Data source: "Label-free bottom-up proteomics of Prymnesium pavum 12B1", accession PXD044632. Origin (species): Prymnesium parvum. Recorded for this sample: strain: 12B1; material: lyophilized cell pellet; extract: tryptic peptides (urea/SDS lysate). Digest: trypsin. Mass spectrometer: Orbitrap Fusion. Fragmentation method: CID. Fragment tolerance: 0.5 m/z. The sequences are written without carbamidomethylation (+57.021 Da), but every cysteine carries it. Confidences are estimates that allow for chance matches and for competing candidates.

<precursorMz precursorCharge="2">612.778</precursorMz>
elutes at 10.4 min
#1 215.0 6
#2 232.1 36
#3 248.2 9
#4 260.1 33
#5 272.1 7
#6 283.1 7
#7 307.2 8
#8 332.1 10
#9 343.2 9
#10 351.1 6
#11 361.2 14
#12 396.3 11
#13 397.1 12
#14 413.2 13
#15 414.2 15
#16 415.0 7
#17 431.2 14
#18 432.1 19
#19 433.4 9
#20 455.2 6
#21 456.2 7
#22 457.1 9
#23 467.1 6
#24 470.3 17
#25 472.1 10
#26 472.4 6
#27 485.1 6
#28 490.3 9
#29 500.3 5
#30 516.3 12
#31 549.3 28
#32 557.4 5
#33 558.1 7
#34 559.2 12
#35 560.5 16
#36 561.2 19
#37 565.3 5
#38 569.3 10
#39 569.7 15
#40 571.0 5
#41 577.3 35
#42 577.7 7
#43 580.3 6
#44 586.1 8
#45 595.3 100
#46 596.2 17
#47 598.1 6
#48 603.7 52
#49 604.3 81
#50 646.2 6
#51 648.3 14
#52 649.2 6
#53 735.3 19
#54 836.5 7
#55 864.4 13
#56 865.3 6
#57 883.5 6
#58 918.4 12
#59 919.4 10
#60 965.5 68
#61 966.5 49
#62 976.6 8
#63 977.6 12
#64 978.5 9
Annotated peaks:
332.1  y3 +NAK
561.2  y6 +GAT
648.3  y7 +S
735.3  y8 +S
864.4  y9 +E
965.5  y10 +T
260.1  b2 +CV
361.2  b3 +T
490.3  b4 +E
577.3  b5 +S
343.2  b3-H2O
559.2  b5-H2O
646.2  b6-H2O
232.1  a2
603.7  precursor-H2O 2+
649.2  y7 isotope
865.3  y9 isotope
966.5  y10 isotope
ID: CVTESSGATNAK
Probability correct: 99%
Alternatives: none
Intensity explained: 40%
Cleavages seen: 6 of 11
Source protein: Myosin motor domain-containing protein (AB1Y20_003399, A0AB34JD81)
Position in protein: 344-355
Organism: Prymnesium parvum
Measured neutral mass: 1223.541 Da